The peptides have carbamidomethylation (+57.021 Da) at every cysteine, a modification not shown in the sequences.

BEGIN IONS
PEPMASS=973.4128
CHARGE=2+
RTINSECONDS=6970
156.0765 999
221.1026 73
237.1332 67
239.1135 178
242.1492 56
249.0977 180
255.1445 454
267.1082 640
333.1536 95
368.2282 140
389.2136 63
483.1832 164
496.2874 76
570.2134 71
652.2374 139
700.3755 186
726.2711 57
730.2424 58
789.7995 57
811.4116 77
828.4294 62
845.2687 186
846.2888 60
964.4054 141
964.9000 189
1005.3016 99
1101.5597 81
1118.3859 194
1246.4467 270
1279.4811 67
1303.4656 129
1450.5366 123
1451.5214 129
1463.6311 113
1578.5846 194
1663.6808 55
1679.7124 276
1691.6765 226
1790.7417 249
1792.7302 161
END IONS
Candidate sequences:
* HESESCDCLQGFQIVH - confident, 99%
Mods: only the fixed ones
Error: +0.8 ppm
Bonds covered: 13 of 15
Protein match: Tubulin beta-1 chain (TUBB1, Q9H4B7)
Protein's organism: Homo sapiens
Order not fixed by the main ion series: H1-E2, S3-E4
Peak annotations: 156.0765 -> y1 +H | 255.1445 -> y2 +V | 368.2282 -> y3 +I | 496.2874 -> y4 +Q | 700.3755 -> y6 +GF | 828.4294 -> y7 +Q | 1463.6311 -> y12 | 1679.7124 -> y14 +SE | 267.1082 -> b2 +HE | 483.1832 -> b4 +SE | 570.2134 -> b5 +S | 730.2424 -> b6 +C | 845.2687 -> b7 +D | 1005.3016 -> b8 +C | 1118.3859 -> b9 +L | 1246.4467 -> b10 +Q | 1303.4656 -> b11 +G | 652.2374 -> b11^2+ | 1450.5366 -> b12 +F | 1578.5846 -> b13 +Q | 789.7995 -> b13^2+ | 1691.6765 -> b14 +I | 1790.7417 -> b15 +V | 237.1332 -> y2-H2O | 811.4116 -> y7-NH3 | 249.0977 -> b2-H2O | 239.1135 -> a2 | 1663.6808 -> a14 | 964.4054 -> parent-H2O^2+ | 964.9000 -> parent-NH3^2+ | 242.1492 -> internal LQ | 333.1536 -> internal QGF

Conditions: Species of origin: Homo sapiens. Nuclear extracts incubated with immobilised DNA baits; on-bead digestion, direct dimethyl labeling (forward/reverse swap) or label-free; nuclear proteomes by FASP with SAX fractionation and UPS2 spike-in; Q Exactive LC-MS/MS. Experimental condition: material: peripheral blood mononuclear cell nuclear extract; treatment: none (nuclear proteome); extract: nuclear extract, FASP digest; method: label-free, SAX fractionation; fraction: SAX pH 6. Which fragmentation method? HCD.